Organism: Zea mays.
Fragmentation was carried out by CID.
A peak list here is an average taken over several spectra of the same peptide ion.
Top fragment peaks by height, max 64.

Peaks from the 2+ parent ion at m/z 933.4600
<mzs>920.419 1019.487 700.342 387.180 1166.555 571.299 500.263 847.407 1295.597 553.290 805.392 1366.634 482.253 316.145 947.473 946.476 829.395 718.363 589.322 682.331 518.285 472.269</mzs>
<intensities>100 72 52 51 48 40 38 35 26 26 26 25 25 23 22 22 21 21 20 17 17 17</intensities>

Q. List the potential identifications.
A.
1) SVEALAEFVN(deam)SEAGTNVK	0.99

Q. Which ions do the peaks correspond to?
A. y_9 (920.419); y_10 (1019.487); b_7 (700.342); b_4 (387.180); y_11 (1166.555); b_6 (571.299); b_5 (500.263); b_8 (847.407); y_12 (1295.597); b_6-18 (553.290); y_8 (805.392); y_13 (1366.634); b_5-18 (482.253); b_3 (316.145); b_9+i (947.473); b_9 (946.476); b_8-18 (829.395); y_7 (718.363); y_6 (589.322); b_7-18 (682.331); y_5 (518.285); a_5 (472.269)

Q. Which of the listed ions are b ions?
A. b3, b4, b5, b6, b7, b8 and b9.

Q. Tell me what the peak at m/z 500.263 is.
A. The peak at m/z 500.263 is the ion b_5, which here means the first 5 residues (SVEAL), charge 1+.